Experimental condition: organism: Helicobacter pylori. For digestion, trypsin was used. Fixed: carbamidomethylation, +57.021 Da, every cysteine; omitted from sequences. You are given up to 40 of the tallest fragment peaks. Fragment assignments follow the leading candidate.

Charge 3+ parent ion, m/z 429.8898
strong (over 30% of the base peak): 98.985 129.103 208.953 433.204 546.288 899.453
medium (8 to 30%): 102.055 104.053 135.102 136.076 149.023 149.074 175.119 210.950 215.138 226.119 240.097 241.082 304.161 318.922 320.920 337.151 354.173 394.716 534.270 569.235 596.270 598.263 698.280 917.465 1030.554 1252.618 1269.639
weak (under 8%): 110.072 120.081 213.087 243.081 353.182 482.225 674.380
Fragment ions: [(175.119, "y1"), (304.161, "y2"), (433.204, "y3"), (546.288, "y4"), (674.380, "y5"), (394.716, "y6++"), (917.465, "y7"), (1030.554, "y8"), (899.453, "y7-H2O"), (240.097, "b2-H2O"), (241.082, "b2-NH3"), (353.182, "b3-H2O"), (482.225, "b4-H2O"), (596.270, "b5-H2O"), (102.055, "immonium E")]
Match: QEIENKIEER
ID confidence: 99%
Not ruled out: none found
Modifications: none; Formula: C53H90N16O21; Precursor mass error: +0.7 ppm; Explained intensity: 39%; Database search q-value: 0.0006; Observed mass: 1286.648 Da